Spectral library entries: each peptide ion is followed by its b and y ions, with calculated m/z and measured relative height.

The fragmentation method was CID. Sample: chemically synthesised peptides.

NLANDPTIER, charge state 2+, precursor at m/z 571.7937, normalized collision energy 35
175.119: 10 y1+
228.134: 310 b2+
299.171: 170 b3+
304.162: 120 y2+
413.214: 80 b4+
417.246: 40 y3+
422.712: 20 y7++
458.230: 70 y8++
514.772: 80 y9++
518.293: 80 y4+
528.241: 230 b5+
615.346: 440 y5+
726.342: 20 b7+
730.373: 240 y6+
839.426: 40 b8+
844.416: 629 y7+
915.453: 999 y8+
968.468: 20 b9+

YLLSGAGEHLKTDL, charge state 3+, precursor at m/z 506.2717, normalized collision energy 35
277.155: 190 b2+
390.239: 30 b3+
477.271: 10 b4+
520.772: 50 y10++
521.272: 30 b10++
564.288: 270 y11++
620.830: 999 y12++
677.372: 50 y13++
693.357: 40 b13++

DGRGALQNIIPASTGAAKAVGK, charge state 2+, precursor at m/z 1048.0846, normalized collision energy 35
374.240: 30 y4+
457.215: 10 b5+
502.335: 50 y5+
570.299: 30 b6+
573.372: 50 y6+
698.358: 50 b7+
701.430: 20 y8+
726.384: 10 b15++
761.902: 10 b16++
797.421: 40 b17++
802.478: 40 y9+
812.401: 50 b8+
855.499: 60 y18++
861.468: 20 b18++
884.010: 20 y19++
889.510: 110 y10+
896.987: 470 b19++
925.485: 240 b9+
946.521: 250 b20++
960.547: 20 y11+
962.060: 40 y20++
975.032: 90 b21++
990.571: 999 y21++
1038.569: 769 b10+
1057.600: 330 y12+
1135.622: 20 b11+
1170.684: 100 y13+
1206.659: 90 b12+
1283.768: 20 y14+
1293.691: 50 b13+
1394.739: 60 b14+
1397.811: 30 y15+
1451.760: 20 b15+
1522.797: 60 b16+
1593.834: 100 b17+
1721.929: 90 b18+
1767.012: 10 y19+
1792.966: 10 b19+

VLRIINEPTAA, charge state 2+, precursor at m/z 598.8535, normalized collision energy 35
262.140: 10 y3+
355.240: 20 b6++
359.193: 380 y4+
369.261: 130 b3+
468.287: 90 b8++
482.345: 90 b4+
488.235: 140 y5+
492.777: 20 y9++
518.811: 230 b9++
549.319: 20 y10++
554.330: 999 b10++
709.472: 160 b6+
715.362: 30 y7+
828.446: 90 y8+
838.515: 559 b7+
935.567: 10 b8+
984.547: 50 y9+
1036.615: 110 b9+

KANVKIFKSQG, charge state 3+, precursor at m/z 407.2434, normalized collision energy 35
271.176: 30 b5++
291.130: 30 y3+
314.182: 91 b3+
327.719: 182 b6++
340.192: 696 y6++
401.253: 212 b7++
413.251: 91 b4+
419.225: 121 y4+
465.300: 61 b8++
508.816: 30 b9++
510.795: 212 y9++
541.346: 272 b5+
546.314: 999 y10++
566.293: 605 y5+
679.377: 303 y6+

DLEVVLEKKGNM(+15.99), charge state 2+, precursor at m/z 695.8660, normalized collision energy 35
229.118: 230 b2+
280.096: 20 y2+
337.118: 40 y3+
358.161: 480 b3+
418.221: 50 y7++
457.229: 509 b4+
465.213: 190 y4+
467.755: 120 y8++
517.289: 360 y9++
556.298: 330 b5+
581.810: 300 y10++
593.308: 470 y5+
613.343: 180 b11++
638.352: 420 y11++
669.382: 160 b6+
722.350: 440 y6+
798.424: 130 b7+
835.434: 999 y7+
926.519: 20 b8+
934.503: 759 y8+
1033.571: 150 y9+
1054.614: 120 b9+
1111.636: 40 b10+
1162.614: 40 y10+
1225.679: 40 b11+

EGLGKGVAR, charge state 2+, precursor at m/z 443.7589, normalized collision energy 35
175.119: 130 y1+
187.071: 150 b2+
201.627: 10 y4++
246.156: 120 y2+
265.674: 70 y5++
294.185: 190 y6++
300.155: 30 b3+
321.184: 20 b7++
345.224: 80 y3+
350.727: 210 y7++
356.703: 30 b8++
357.177: 30 b4+
379.238: 699 y8++
402.246: 999 y4+
485.272: 30 b5+
530.341: 180 y5+
542.293: 20 b6+
587.362: 470 y6+
641.362: 20 b7+
700.446: 30 y7+
712.399: 40 b8+

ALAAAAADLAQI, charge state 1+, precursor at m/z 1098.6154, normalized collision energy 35
398.240: 20 b5+
469.277: 60 b6+
540.314: 70 b7+
630.346: 20 y6+
655.341: 220 b8+
701.383: 20 y7+
768.425: 849 b9+
772.420: 20 y8+
839.462: 999 b10+
843.457: 20 y9+
914.494: 20 y10+
967.521: 759 b11+

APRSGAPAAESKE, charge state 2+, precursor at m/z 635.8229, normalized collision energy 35
276.155: 70 y2+
317.656: 30 y6++
325.198: 20 b3+
354.693: 20 b8++
363.187: 250 y3+
390.212: 40 b9++
454.733: 120 b10++
469.252: 80 b5+
473.727: 60 y10++
492.230: 50 y4+
498.249: 100 b11++
540.289: 380 b6+
551.778: 80 y11++
562.296: 270 b12++
563.267: 80 y5+
600.304: 60 y12++
708.379: 160 b8+
731.357: 140 y7+
779.416: 320 b9+
802.394: 20 y8+
908.458: 999 b10+
946.448: 30 y10+
995.490: 569 b11+
1123.585: 10 b12+